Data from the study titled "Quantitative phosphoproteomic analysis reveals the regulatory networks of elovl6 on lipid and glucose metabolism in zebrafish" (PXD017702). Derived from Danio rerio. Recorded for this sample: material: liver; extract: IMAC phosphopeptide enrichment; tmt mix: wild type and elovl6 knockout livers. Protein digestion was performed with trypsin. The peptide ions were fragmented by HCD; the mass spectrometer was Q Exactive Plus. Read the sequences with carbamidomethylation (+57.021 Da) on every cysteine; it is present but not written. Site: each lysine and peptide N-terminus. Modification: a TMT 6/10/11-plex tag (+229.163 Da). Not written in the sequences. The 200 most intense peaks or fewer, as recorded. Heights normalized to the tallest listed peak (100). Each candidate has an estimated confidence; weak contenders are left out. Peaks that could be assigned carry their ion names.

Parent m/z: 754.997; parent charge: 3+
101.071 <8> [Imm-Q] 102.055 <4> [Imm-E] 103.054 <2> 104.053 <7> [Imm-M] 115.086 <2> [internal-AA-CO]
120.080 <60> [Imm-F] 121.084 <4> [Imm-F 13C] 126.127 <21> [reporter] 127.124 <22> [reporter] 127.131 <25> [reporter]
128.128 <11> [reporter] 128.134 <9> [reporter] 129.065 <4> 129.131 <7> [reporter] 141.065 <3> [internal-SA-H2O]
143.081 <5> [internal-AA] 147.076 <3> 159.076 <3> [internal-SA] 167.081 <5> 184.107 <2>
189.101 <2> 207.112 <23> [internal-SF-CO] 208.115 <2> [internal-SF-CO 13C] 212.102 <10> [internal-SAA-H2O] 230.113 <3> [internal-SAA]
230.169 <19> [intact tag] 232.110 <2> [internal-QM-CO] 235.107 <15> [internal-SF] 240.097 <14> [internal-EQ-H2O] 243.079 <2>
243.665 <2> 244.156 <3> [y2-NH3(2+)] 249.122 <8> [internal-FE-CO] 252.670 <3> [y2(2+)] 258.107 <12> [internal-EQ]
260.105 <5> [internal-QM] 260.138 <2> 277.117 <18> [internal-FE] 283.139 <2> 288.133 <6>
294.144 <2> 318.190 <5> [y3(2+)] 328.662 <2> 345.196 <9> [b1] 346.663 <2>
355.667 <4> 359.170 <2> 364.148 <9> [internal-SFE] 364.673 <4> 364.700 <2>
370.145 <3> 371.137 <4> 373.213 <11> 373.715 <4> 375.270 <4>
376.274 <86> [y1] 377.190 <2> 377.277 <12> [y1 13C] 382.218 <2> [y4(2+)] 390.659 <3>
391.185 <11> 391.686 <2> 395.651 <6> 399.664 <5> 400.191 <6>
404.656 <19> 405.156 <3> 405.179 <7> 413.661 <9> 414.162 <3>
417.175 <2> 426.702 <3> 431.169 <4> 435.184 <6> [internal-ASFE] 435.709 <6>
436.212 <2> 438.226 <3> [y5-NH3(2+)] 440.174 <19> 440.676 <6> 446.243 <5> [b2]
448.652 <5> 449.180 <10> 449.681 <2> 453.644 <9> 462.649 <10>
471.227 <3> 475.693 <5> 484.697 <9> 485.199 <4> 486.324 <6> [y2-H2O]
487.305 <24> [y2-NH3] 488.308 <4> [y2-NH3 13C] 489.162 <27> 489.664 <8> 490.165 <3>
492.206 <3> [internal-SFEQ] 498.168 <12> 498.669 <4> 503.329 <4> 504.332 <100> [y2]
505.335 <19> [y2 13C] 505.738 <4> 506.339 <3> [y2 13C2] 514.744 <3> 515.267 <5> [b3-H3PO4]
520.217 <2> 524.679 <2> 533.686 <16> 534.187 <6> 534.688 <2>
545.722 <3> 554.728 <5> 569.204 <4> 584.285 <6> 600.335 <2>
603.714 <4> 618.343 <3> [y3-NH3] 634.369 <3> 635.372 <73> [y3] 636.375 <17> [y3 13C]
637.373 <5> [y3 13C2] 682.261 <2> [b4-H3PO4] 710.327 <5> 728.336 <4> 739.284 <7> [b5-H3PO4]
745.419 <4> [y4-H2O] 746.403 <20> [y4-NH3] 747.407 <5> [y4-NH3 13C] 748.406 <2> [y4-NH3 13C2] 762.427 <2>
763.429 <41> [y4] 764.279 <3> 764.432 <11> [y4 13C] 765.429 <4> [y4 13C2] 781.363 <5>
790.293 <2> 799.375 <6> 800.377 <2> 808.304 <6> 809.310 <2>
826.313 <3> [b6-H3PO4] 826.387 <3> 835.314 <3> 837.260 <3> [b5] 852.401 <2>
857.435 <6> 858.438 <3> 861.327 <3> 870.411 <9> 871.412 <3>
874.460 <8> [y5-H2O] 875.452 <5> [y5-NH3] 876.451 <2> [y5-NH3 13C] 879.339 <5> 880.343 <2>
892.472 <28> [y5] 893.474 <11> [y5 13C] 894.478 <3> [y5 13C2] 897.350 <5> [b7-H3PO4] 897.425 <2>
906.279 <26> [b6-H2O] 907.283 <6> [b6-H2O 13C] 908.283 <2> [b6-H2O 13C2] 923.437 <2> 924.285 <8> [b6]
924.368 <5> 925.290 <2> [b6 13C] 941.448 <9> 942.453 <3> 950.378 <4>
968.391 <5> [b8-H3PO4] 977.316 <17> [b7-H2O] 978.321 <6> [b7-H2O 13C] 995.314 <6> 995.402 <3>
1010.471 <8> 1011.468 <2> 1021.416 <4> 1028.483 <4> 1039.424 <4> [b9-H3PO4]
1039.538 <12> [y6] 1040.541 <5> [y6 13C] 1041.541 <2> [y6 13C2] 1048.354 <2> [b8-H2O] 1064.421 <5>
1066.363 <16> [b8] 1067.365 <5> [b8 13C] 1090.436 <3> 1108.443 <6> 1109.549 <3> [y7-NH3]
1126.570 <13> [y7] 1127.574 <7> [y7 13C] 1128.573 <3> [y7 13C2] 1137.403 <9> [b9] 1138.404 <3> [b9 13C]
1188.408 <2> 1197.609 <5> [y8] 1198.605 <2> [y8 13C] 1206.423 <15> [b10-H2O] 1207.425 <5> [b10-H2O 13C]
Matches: {"DTS[+79.9663]S[+79.9663]GSAAASFEQMQK": 0.98}
Calculated monoisotopic mass: 2261.9682 Da
Matched intensity: 67%
Cleavages seen: 12 of 15
Precursor neutral mass: 2261.969 Da
Stretches of unproven order: S3-G5